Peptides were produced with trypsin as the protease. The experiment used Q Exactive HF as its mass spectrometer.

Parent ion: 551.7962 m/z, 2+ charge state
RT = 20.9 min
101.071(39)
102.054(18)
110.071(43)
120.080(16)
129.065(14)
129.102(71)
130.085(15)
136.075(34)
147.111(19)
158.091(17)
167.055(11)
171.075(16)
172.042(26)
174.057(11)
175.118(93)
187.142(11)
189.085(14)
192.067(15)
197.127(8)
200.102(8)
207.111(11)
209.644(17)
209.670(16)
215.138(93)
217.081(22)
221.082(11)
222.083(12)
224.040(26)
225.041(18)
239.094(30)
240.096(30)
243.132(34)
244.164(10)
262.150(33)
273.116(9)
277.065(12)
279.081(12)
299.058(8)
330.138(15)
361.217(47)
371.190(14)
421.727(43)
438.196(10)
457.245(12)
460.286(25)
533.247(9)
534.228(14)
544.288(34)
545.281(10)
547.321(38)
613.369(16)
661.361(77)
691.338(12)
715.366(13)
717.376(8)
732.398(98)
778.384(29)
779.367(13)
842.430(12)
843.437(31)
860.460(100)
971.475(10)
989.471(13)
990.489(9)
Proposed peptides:
1. LEQANSVVSR (prob. 99%)
Modified residues: none | Calculated mass: 1101.5778 Da | Error: +0.0 ppm | Backbone bonds with an ion: 8 of 9 | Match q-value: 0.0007 | Measured neutral mass: 1101.578 Da | Stretches of unproven order: L1-E2
Ions assigned: y1+ 175.118 | y2+ 262.150 | y3+ 361.217 | y4+ 460.286 | y5+ 547.321 | y6+ 661.361 | y7+ 732.398 | y8+ 860.460 | b2+ 243.132 | b3+ 371.190 | y1-NH3+ 158.091 | y7-NH3+ 715.366 | y8-NH3+ 843.437 | y8-H2O++ 421.727 | y9-H2O+ 971.475 | a2+ 215.138 | internal-QA 200.102 | immonium Q 101.071 | immonium E 102.054